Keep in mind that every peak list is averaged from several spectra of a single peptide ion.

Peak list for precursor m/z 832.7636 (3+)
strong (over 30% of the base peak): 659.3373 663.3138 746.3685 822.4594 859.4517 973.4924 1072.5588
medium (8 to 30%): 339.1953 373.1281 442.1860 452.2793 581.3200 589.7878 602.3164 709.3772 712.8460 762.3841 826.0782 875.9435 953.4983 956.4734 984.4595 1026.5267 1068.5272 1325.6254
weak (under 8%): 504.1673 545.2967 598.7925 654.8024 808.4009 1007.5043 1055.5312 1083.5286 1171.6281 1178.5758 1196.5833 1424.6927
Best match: PLQIEQLMDQEVVNLSGGELQR (confidence 0.99)
Elemental formula: C106H178N30O37S
Monoisotopic mass: 2495.2690 Da
Explained intensity: 74%
Bond coverage: 16 of 21
Residues the ladder does not order: P1-Q3, E19-R22
Peaks accounted for:
b3 339.1953
DQE internal 373.1281
b4 452.2793
MDQE internal 504.1673
y4 545.2967
b5 581.3200
y5 602.3164
y6 659.3373
b6 709.3772
y7 746.3685
b7 822.4594
y8 859.4517
b8 953.4983
y9-NH3 956.4734
y9 973.4924
y10-NH3 1055.5312
b9 1068.5272
y10 1072.5588
y11 1171.6281
b10-H2O 1178.5758
b10 1196.5833
b11 1325.6254
b12 1424.6927

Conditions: Origin (species): Zea mays. Fragmentation was carried out by CID.